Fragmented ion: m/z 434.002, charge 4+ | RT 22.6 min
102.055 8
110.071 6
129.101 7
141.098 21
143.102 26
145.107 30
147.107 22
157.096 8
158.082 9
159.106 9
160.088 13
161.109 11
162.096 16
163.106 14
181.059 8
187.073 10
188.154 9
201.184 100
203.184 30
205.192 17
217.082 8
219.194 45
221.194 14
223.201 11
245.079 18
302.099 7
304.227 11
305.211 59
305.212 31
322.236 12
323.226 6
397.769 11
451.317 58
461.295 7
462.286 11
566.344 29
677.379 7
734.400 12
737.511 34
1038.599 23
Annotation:
mz,ion
102.06,E immonium
302.10,int. GED
305.21,cleaved tag
397.77,b2^2+
451.32,y1
462.29,b3^2+
566.34,y2
677.38,y3-H2O
737.51,b1
1038.60,b4
Match: (itraq8)-K(itraq8)GEDEDK(itraq8) (prob. 99%)
Modified residues: an iTRAQ 8-plex tag on the N-terminus, an iTRAQ 8-plex tag on K1 and an iTRAQ 8-plex tag on K7
Calculated mass: 1731.9771 Da
Intensity explained: 28%
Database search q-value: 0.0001
Precursor neutral mass: 1731.979 Da

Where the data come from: The sample derives from Homo sapiens. Experimental condition: strain: Calu-3; material: cells. For digestion, trypsin was used. Analysis was carried out on TripleTOF 5600.